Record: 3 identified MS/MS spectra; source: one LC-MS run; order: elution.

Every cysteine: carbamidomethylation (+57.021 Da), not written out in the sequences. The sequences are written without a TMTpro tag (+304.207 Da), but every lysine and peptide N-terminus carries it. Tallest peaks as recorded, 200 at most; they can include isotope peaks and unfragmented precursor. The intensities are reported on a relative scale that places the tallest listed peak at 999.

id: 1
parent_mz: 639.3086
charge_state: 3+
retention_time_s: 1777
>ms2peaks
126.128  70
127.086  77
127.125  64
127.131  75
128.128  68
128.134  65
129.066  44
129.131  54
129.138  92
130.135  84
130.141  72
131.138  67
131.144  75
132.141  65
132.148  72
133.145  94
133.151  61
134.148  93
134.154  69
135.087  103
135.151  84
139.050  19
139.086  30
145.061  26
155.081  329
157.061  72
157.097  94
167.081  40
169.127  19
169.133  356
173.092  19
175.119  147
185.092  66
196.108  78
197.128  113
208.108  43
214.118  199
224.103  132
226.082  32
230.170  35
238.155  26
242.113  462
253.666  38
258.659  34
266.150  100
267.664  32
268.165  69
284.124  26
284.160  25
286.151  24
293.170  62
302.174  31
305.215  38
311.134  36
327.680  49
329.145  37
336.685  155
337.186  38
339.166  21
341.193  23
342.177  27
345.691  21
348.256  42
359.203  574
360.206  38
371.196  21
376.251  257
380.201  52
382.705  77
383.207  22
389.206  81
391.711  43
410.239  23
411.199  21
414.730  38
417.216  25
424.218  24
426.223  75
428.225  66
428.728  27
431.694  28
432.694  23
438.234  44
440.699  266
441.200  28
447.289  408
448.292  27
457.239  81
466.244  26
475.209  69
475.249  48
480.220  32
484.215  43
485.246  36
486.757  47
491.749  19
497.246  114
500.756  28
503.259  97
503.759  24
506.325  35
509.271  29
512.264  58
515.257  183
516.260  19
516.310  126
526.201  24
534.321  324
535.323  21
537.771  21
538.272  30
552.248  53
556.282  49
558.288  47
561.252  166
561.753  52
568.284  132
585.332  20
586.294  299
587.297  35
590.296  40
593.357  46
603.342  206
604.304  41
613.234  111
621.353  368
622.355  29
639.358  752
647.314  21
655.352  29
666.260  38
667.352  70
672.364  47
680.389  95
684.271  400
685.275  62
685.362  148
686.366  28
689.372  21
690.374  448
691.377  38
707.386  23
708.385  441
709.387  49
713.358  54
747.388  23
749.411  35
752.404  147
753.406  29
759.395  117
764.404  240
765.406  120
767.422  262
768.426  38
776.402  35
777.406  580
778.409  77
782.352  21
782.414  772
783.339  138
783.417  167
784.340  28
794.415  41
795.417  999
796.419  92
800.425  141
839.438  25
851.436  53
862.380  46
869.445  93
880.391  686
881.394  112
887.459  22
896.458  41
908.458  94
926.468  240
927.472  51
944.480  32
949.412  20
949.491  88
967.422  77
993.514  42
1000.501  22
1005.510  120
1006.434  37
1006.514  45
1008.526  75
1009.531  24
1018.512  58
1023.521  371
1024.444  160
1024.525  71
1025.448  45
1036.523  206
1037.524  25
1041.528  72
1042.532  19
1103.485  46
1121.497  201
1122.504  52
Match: AASSSSPGSPVASS(ph)PSR
Certainty: 98%
Alternatives: none
PTMs: phosphorylation on S14 | Precursor mass error: +1.6 ppm | Explained intensity: 74% | Cleavages seen: 15 of 16
Assignments: 126.128 [reporter]; 127.086 [int PG-28]; 127.125 [reporter]; 127.131 [reporter]; 128.128 [reporter]; 128.134 [reporter]; 129.131 [reporter]; 129.138 [reporter]; 130.135 [reporter]; 130.141 [reporter]; 131.138 [reporter]; 131.144 [reporter]; 132.141 [reporter]; 132.148 [reporter]; 133.145 [reporter]; 133.151 [reporter]; 134.148 [reporter]; 134.154 [reporter]; 135.151 [reporter]; 145.061 [int GS]; 155.081 [int PG]; 157.097 [int SP-28]; 167.081 [int SP-18]; 169.133 [int PV-28]; 175.119 [y_1]; 185.092 [int SP]; 197.128 [int PV]; 224.103 [int SPG-18]; 242.113 [int SPG]; 266.150 [int SPV-18]; 268.165 [int PVA]; 284.160 [int SPV]; 305.215 [whole tag]; 329.145 [int SSPG]; 339.166 [int PGSP]; 341.193 [y_3-18]; 342.177 [y_3-17]; 348.256 [a_1]; 359.203 [y_3]; 360.206 [y_3 isotope]; 376.251 [b_1]; 391.711 [y_8-98^2]; 428.225 [y_4-98]; 431.694 [y_8-18^2]; 438.234 [int PGSPV]; 440.699 [y_8^2]; 441.200 [y_8^2 isotope]; 447.289 [b_2]; 448.292 [b_2 isotope]; 475.209 [y_9-18^2]; 484.215 [y_9^2]; 506.325 [a_3]; 509.271 [int PGSPVA]; 512.264 [y_11-98^2]; 515.257 [y_5-98]; 516.260 [y_5-98 isotope]; 516.310 [b_3-18]; 526.201 [y_4]; 534.321 [b_3]; 535.323 [b_3 isotope]; 552.248 [y_11-18^2]; 561.252 [y_11^2]; 561.753 [y_11^2 isotope]; 586.294 [y_6-98]; 587.297 [y_6-98 isotope]; 593.357 [a_4]; 603.342 [b_4-18]; 613.234 [y_5]; 621.353 [b_4]; 622.355 [b_4 isotope]; 666.260 [y_6-18]; 680.389 [a_5]; 684.271 [y_6]; 685.275 [y_6 isotope]; 685.362 [y_7-98]; 686.366 [y_7-98 isotope]; 690.374 [b_5-18]; 691.377 [b_5-18 isotope]; 708.385 [b_5]; 709.387 [b_5 isotope]; 767.422 [a_6]; 768.426 [a_6 isotope]; 777.406 [b_6-18]; 778.409 [b_6-18 isotope]; 782.414 [y_8-98]; 783.339 [y_7]; 783.417 [y_8-98 isotope]; 784.340 [y_7 isotope]; 795.417 [b_6]; 796.419 [b_6 isotope]; 862.380 [y_8-18]; 869.445 [y_9-98]; 880.391 [y_8]; 881.394 [y_8 isotope]; 926.468 [y_10-98]; 927.472 [y_10-98 isotope]; 949.412 [y_9-18]; 949.491 [b_8]; 967.422 [y_9]; 1006.434 [y_10-18]; 1008.526 [a_9]; 1009.531 [a_9 isotope]; 1018.512 [b_9-18]; 1023.521 [y_11-98]; 1024.444 [y_10]; 1024.525 [y_11-98 isotope]; 1025.448 [y_10 isotope]; 1036.523 [b_9]; 1037.524 [b_9 isotope]; 1103.485 [y_11-18]; 1121.497 [y_11]; 1122.504 [y_11 isotope]

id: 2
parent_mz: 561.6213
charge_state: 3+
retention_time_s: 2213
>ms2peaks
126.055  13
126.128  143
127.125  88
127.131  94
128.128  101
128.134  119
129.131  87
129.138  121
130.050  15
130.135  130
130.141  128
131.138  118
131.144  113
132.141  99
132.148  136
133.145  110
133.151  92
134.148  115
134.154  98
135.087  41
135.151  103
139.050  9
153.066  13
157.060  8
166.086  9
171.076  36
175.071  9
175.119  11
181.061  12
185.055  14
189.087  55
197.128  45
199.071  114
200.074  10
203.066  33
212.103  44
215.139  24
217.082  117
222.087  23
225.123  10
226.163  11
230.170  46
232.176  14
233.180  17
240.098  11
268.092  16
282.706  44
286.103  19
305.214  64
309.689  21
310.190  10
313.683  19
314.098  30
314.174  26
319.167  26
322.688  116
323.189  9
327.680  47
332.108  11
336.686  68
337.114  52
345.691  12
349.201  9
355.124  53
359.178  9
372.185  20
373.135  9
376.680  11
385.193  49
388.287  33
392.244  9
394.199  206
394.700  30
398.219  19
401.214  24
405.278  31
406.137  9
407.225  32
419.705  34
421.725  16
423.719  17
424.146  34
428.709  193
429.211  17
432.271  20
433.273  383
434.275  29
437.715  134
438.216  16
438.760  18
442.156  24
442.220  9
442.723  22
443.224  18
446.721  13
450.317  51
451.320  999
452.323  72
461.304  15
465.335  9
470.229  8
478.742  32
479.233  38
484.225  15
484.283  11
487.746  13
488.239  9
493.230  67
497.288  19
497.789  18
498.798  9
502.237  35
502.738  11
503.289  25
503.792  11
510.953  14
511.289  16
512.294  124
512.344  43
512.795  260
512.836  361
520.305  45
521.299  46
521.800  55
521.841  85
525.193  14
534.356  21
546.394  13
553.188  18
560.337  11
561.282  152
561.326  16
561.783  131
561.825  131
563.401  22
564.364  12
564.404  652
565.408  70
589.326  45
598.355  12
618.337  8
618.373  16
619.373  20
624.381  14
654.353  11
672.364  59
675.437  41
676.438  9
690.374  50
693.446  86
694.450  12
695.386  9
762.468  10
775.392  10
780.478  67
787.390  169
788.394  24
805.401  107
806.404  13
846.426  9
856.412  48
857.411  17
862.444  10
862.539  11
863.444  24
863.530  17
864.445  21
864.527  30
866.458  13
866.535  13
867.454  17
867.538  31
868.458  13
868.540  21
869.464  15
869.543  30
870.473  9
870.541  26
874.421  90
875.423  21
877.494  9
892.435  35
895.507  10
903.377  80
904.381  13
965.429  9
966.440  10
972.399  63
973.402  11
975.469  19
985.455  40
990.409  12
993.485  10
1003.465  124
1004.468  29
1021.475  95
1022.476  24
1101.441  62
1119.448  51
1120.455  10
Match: QSS(ph)TDSELK
Certainty: 90%
Alternatives: QSST(ph)DSELK - 5%
PTMs: phosphorylation on S3 | Precursor mass error: -0.0 ppm | Explained intensity: 54% | Cleavages seen: 7 of 8
Assignments for the first candidate: 126.128 [reporter]; 127.125 [reporter]; 127.131 [reporter]; 128.128 [reporter]; 128.134 [reporter]; 129.131 [reporter]; 129.138 [reporter]; 130.135 [reporter]; 130.141 [reporter]; 131.138 [reporter]; 131.144 [reporter]; 132.141 [reporter]; 132.148 [reporter]; 133.145 [reporter]; 133.151 [reporter]; 134.148 [reporter]; 134.154 [reporter]; 135.151 [reporter]; 175.071 [int DS-28]; 185.055 [int DS-18]; 189.087 [int TD-28]; 199.071 [int TD-18]; 200.074 [int TD-18 isotope]; 203.066 [int DS]; 217.082 [int TD]; 226.163 [y_1^2]; 282.706 [y_2^2]; 305.214 [whole tag]; 314.098 [int DSE-18]; 332.108 [int DSE]; 405.278 [a_1]; 433.273 [b_1]; 434.275 [b_1 isotope]; 451.320 [y_1]; 452.323 [y_1 isotope]; 520.305 [b_2]; 546.394 [y_2-18]; 564.404 [y_2]; 565.408 [y_2 isotope]; 589.326 [b_3-98]; 675.437 [y_3-18]; 676.438 [y_3-18 isotope]; 690.374 [b_4-98]; 693.446 [y_3]; 694.450 [y_3 isotope]; 762.468 [y_4-18]; 780.478 [y_4]; 805.401 [b_5-98]; 806.404 [b_5-98 isotope]; 877.494 [y_5-18]; 892.435 [b_6-98]; 895.507 [y_5]; 903.377 [b_5]; 904.381 [b_5 isotope]; 972.399 [b_6-18]; 973.402 [b_6-18 isotope]; 990.409 [b_6]; 1021.475 [b_7-98]; 1022.476 [b_7-98 isotope]; 1101.441 [b_7-18]; 1119.448 [b_7]; 1120.455 [b_7 isotope]

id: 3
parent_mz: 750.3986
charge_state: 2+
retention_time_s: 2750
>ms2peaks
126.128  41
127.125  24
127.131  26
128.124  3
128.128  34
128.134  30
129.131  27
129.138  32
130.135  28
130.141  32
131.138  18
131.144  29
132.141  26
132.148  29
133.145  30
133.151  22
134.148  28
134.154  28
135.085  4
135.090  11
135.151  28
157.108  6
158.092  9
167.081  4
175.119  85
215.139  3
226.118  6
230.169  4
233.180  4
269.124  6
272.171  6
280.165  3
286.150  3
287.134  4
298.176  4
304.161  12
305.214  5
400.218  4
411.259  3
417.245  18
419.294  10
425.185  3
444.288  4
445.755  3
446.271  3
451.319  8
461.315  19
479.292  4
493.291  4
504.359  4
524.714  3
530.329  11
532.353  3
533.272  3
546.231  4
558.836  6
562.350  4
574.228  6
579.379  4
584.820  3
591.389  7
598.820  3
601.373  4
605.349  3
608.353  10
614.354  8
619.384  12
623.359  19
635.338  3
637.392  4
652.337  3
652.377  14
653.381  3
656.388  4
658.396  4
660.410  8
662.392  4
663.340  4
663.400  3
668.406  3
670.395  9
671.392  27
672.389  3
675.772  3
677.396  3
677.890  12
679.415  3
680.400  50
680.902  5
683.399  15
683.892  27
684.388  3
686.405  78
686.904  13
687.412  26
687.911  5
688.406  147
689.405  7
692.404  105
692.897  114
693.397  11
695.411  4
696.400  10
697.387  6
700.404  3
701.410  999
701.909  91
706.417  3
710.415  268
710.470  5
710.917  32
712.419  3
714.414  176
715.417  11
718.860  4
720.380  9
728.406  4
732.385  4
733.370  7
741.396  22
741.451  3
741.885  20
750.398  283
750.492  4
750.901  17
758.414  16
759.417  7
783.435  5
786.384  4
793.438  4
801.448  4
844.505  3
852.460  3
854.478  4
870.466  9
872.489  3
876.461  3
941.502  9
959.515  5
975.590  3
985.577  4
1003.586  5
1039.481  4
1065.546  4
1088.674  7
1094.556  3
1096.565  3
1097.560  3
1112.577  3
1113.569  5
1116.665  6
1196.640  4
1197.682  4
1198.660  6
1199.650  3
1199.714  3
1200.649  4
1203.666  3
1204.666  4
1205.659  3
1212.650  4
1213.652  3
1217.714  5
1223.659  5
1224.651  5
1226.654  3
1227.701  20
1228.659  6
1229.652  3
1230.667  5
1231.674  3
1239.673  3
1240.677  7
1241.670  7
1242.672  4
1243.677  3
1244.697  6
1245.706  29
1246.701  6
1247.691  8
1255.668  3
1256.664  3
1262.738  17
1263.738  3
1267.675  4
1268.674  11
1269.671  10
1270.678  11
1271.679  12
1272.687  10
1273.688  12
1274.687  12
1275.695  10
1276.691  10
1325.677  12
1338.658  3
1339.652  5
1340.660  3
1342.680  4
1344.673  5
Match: RASS(ph)PSLIER
Certainty: 98%
Alternatives: none
PTMs: phosphorylation on S4 | Precursor mass error: -0.2 ppm | Explained intensity: 65% | Cleavages seen: 8 of 9
Assignments: 126.128 [reporter]; 127.125 [reporter]; 127.131 [reporter]; 128.124 [reporter]; 128.128 [reporter]; 128.134 [reporter]; 129.131 [reporter]; 129.138 [reporter]; 130.135 [reporter]; 130.141 [reporter]; 131.138 [reporter]; 131.144 [reporter]; 132.141 [reporter]; 132.148 [reporter]; 133.145 [reporter]; 133.151 [reporter]; 134.148 [reporter]; 134.154 [reporter]; 135.151 [reporter]; 157.108 [y_1-18]; 158.092 [y_1-17]; 175.119 [y_1]; 280.165 [int PSL-18]; 286.150 [y_2-18]; 287.134 [y_2-17]; 298.176 [int PSL]; 304.161 [y_2]; 305.214 [whole tag]; 400.218 [y_3-17]; 411.259 [int PSLI]; 417.245 [y_3]; 461.315 [b_1]; 493.291 [b_7-98^2]; 504.359 [a_2]; 530.329 [y_4]; 532.353 [b_2]; 533.272 [b_7-18^2]; 591.389 [a_3]; 598.820 [b_8^2]; 601.373 [b_3-18]; 614.354 [b_9-98^2]; 619.384 [b_3]; 663.340 [b_9^2]; 688.406 [b_4-98]; 689.405 [b_4-98 isotope]; 696.400 [y_6-18]; 697.387 [y_6-17]; 701.410 [parent-98^2]; 701.909 [parent-98^2 isotope]; 714.414 [y_6]; 715.417 [y_6 isotope]; 741.396 [parent-18^2]; 741.885 [parent-17^2]; 750.398 [parent^2]; 750.901 [parent^2 isotope]; 783.435 [y_7-98]; 786.384 [b_4]; 870.466 [y_8-98]; 872.489 [b_6-98]; 941.502 [y_9-98]; 985.577 [b_7-98]; 1039.481 [y_9]; 1065.546 [b_7-18]; 1196.640 [b_8]; 1227.701 [b_9-98]; 1325.677 [b_9]

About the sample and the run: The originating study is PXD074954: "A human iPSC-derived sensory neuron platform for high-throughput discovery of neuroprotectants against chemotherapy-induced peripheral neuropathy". Origin (species): Homo sapiens. Experimental condition: run type: fraction series; extract: Fe-NTA phosphopeptide enrichment; fraction: 11. Digestion enzyme: trypsin. Fragmentation was carried out by HCD, with Orbitrap Ascend as the instrument.